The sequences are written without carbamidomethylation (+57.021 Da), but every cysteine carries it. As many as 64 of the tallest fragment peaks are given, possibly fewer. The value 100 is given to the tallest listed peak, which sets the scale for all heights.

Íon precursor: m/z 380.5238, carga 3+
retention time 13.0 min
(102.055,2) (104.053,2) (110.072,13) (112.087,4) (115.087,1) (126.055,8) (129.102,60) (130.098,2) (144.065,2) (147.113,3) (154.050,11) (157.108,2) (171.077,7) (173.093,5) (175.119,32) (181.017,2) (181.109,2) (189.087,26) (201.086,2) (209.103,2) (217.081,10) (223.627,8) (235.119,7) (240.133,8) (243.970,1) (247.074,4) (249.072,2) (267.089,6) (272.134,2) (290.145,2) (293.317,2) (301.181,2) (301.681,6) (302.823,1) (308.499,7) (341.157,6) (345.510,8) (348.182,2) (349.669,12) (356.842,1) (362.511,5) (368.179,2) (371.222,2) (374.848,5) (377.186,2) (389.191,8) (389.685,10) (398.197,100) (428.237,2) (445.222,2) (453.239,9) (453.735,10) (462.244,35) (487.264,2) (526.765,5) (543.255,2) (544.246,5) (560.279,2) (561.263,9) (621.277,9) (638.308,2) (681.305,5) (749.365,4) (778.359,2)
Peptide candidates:
1) SEKPHDRDR | 0.99
Elemental formula: C45H74N18O17 | Error: +1.4 ppm | Matched intensity: 65% | Backbone bonds with an ion: 7 of 8 | Organism: Homo sapiens | Neutral mass: 1138.550 Da | Order not fixed by the main ion series: H5-D6
Matched peaks: 102.06: Imm-E, 110.07: Imm-H, 112.09: Imm-R-NH3, 157.11: y1-H2O, 173.09: b3++, 175.12: y1, 189.09: a2, 217.08: b2, 223.63: y3++, 235.12: int. PH, 272.13: y2-H2O, 290.15: y2, 308.50: y7+++, 341.16: y5-NH3++, 349.67: y5++, 374.85: precursor-NH3+++, 389.19: y6-H2O++, 389.69: y6-NH3++, 398.20: y6++, 428.24: y3-H2O, 453.24: y7-H2O++, 453.74: y7-NH3++, 462.24: y7++, 526.77: y8++, 544.25: y4-NH3, 621.28: int. PHDRD, 681.31: y5-NH3, 778.36: y6-NH3

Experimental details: The sample derives from Homo sapiens. The digestion used trypsin. Spectra were acquired by HCD fragmentation.